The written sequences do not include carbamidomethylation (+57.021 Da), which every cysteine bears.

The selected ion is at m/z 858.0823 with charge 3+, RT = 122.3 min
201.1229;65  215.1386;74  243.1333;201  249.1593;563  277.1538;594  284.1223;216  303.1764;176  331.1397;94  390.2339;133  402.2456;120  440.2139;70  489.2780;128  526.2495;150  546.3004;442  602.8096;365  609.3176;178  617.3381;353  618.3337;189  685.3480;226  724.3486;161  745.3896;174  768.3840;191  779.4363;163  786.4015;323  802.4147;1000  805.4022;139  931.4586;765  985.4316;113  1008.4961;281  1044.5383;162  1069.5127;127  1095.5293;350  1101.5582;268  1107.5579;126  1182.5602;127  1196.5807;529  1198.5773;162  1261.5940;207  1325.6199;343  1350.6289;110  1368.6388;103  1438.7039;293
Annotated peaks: y2+ = 303.1764, y3+ = 402.2456, y4+ = 489.2780, y5+ = 546.3004, y6+ = 617.3381, y7+ = 745.3896, y8+ = 802.4147, y9+ = 931.4586, y10+ = 1044.5383, y11+ = 1101.5582, y12+ = 1261.5940, b6+ = 685.3480, b7+ = 786.4015, b10+ = 1069.5127, b4-NH3+ = 440.2139, b7-H2O+ = 768.3840, LS internal = 201.1229, LE-CO internal = 215.1386, LE internal = 243.1333, PAD internal = 284.1223, PADLE internal = 526.2495
Possible identities:
* QLSQEVTPADLECGLEGQAGSVQR (99%)
Mods: only the fixed ones
Precursor error: +0.6 ppm
Intensity explained: 52%
Bond coverage: 14 of 23
Taxon: Homo sapiens
Measured neutral mass: 2571.225 Da
Stretches of unproven order: Q1-V6, P8-D10, L11-E12, Q23-R24

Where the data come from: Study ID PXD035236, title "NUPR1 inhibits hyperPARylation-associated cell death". The origin of the sample is Homo sapiens. Conditions of this sample: strain: MiaPaCa-2; material: cell lysate immunoprecipitate; genotype: Flag-NUPR1 overexpression; treatment: glucose starvation; time: 24 h; extract: anti-Flag immunoprecipitation. The digestion used trypsin. Precursors were fragmented using HCD; instrument: Q Exactive Plus.